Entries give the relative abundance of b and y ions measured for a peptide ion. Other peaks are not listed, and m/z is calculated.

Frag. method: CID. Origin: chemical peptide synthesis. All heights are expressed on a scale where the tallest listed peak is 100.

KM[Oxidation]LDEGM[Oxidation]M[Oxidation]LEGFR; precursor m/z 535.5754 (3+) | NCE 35
175.119, 4.5 "y1"
190.108, 0.5 "y3^2"
195.114, 0.2 "b3^2"
254.629, 0.6 "y4^2"
276.138, 2.6 "b2"
311.171, 4.4 "y5^2"
317.149, 1.2 "b5^2"
322.187, 5.7 "y2"
345.660, 0.4 "b6^2"
379.209, 52.5 "y3"
384.689, 25.2 "y6^2"
389.222, 7.4 "b3"
419.178, 24.1 "b7^2"
458.207, 12.0 "y7^2"
486.717, 27.3 "y8^2"
492.695, 67.8 "b8^2"
504.249, 12.9 "b4"
508.251, 100.0 "y4"
549.237, 35.1 "b9^2"
551.239, 4.2 "y9^2"
608.752, 8.3 "y10^2"
613.759, 51.4 "b10^2"
621.336, 38.5 "y5"
633.291, 9.7 "b5"
642.269, 10.3 "b11^2"
665.294, 8.7 "y11^2"
690.313, 13.2 "b6"
715.804, 10.6 "b12^2"
738.812, 2.8 "y12^2"
768.371, 25.8 "y6"
837.348, 18.2 "b7"
915.406, 3.6 "y7"
972.428, 0.6 "y8"
984.383, 4.8 "b8"
1097.468, 0.6 "b9"
1101.470, 0.1 "y9"
1283.532, 0.2 "b11"

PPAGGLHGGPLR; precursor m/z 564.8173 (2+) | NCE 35
175.119, 2.4 "y1"
195.113, 1.8 "b2"
266.150, 1.9 "b3"
288.203, 0.4 "y2"
315.672, 0.1 "b7^2"
318.682, 2.3 "y6^2"
323.171, 1.2 "b4"
344.182, 0.4 "b8^2"
372.693, 0.9 "b9^2"
375.224, 0.7 "y7^2"
380.193, 1.1 "b5"
385.256, 1.4 "y3"
403.735, 0.9 "y8^2"
421.219, 0.9 "b10^2"
432.246, 6.2 "y9^2"
442.277, 5.7 "y4"
467.764, 15.0 "y10^2"
477.761, 3.3 "b11^2"
493.277, 6.5 "b6"
499.299, 21.3 "y5"
516.291, 100.0 "y11^2"
630.336, 5.3 "b7"
636.358, 12.8 "y6"
687.357, 1.6 "b8"
744.379, 1.6 "b9"
749.442, 2.1 "y7"
806.463, 4.2 "y8"
841.432, 0.6 "b10"
863.485, 6.8 "y9"
934.522, 9.2 "y10"
954.516, 5.0 "b11"
1031.574, 8.7 "y11"

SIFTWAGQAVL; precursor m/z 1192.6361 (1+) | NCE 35
430.266, 1.0 "y4"
449.239, 0.3 "b4"
487.287, 0.7 "y5"
558.325, 4.3 "y6"
635.319, 2.6 "b5"
706.356, 7.4 "b6"
744.404, 6.7 "y7"
763.377, 3.0 "b7"
845.452, 4.8 "y8"
891.436, 15.6 "b8"
962.473, 65.7 "b9"
992.520, 7.0 "y9"
1061.542, 100.0 "b10"
1105.604, 0.2 "y10"